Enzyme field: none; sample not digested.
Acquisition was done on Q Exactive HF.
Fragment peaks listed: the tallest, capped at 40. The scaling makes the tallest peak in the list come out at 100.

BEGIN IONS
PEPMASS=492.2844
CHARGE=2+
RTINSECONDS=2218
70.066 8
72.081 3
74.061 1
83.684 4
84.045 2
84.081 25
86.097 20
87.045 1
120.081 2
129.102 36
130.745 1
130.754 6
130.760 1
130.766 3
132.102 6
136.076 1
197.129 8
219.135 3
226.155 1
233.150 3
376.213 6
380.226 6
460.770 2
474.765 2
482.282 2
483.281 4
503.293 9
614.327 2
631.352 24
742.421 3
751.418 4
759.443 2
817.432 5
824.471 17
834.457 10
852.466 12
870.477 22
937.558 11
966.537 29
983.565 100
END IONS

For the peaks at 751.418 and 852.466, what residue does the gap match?
Delta = 101.048; match: threonine (T) (residue mass 101.048).

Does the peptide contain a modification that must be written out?
Yes: cyclisation to pyroglutamate on the N-terminus.

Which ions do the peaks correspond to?
- 132.102: y1
- 233.150: y2
- 503.293: y4
- 631.352: y5
- 759.443: y6
- 380.226: y6^2
- 751.418: b6
- 376.213: b6^2
- 852.466: b7
- 614.327: y5-NH3
- 742.421: y6-NH3
- 834.457: b7-H2O
- 84.045: a1
- 197.129: a2
- 824.471: a7
- 483.281: precursor-H2O^2
- 983.565: precursor
- 74.061: immonium T
- 84.081: immonium K-NH3
- 86.097: immonium L/I

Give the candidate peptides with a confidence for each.
(pyro)-QLKQRNTL (99%)

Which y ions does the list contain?
y1, y2, y4, y5 and y6.

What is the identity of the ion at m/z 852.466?
What appears at m/z 852.466 is b7, namely the first 7 residues (QLKQRNT), charge 1+.

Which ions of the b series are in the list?
b6 and b7.